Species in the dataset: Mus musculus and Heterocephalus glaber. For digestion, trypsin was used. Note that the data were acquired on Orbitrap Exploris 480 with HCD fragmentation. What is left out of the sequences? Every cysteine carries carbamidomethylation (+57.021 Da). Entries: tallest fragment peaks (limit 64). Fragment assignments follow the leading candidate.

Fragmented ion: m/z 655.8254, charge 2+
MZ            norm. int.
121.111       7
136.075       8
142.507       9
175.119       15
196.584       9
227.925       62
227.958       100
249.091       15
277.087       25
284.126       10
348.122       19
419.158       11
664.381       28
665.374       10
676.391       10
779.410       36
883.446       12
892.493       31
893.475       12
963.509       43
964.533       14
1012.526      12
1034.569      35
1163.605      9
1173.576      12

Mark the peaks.
imm Y	136.075
y1	175.119
a2	249.091
b2	277.087
b3-64	284.126
b3	348.122
b4	419.158
y5	664.381
y6	779.410
y7	892.493
y8	963.509
y9	1034.569
y10	1163.605

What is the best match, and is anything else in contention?
#1 M(ox)EAALDNYVIR (99%)

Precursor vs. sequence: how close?
Theory gives m/z 655.8241; the error is then +2.0 ppm.

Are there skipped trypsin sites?
Zero.

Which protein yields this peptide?
Propionyl-CoA carboxylase alpha chain, mitochondrial (Pcca, A0AAX6RGC5, Heterocephalus glaber), residues 466 to 476 (shared; other genes: 1).

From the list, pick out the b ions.
b2, b3 and b4.